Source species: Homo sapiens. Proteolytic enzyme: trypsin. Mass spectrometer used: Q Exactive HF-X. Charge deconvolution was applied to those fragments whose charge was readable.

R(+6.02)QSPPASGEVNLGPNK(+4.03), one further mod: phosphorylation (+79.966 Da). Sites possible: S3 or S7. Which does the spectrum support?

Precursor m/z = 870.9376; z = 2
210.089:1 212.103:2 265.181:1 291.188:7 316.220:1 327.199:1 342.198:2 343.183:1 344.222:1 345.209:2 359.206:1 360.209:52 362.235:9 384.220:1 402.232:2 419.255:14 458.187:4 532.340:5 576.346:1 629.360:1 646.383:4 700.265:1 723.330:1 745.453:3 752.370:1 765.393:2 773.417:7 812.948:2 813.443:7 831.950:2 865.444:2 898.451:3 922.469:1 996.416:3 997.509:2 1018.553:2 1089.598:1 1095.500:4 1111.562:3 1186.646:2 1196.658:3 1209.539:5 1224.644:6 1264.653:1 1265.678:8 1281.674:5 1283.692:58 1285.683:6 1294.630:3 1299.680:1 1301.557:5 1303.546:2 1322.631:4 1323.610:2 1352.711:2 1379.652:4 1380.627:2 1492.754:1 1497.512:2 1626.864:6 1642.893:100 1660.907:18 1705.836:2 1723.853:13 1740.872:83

site: S3 | peptide: R(+6.02)QS(+79.97)PPASGEVNLGPNK(+4.03). Localization to S3 is in line with b3 at 458.187, y10 at 1018.553 and y13 at 1283.692; localization to S7 is not.

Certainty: secure, 99%
Assignments:
- y2, 265.181
- y3, 362.235
- y4, 419.255
- y5, 532.340
- y6, 646.383
- y7, 745.453
- y10, 1018.553
- y11, 1089.598
- y12, 1186.646
- y13, 1283.692
- b2, 291.188
- b3, 458.187
- b6, 723.330
- b9, 996.416
- b10, 1095.500
- b11, 1209.539
- b12, 1322.631
- b13, 1379.652
- y3-H2O, 344.222
- y3-NH3, 345.209
- y4-NH3, 402.232
- y6-NH3, 629.360
- y13-H2O, 1265.678
- y14-H3PO4, 1352.711
- b3-H3PO4, 360.209
- b9-H3PO4, 898.451
- b10-H3PO4, 997.509
- b11-H3PO4, 1111.562
- b12-H3PO4, 1224.644
- b13-H3PO4, 1281.674
- b15-H3PO4, 1492.754
- a12, 1294.630
- p, 1740.872
- int. PN, 212.103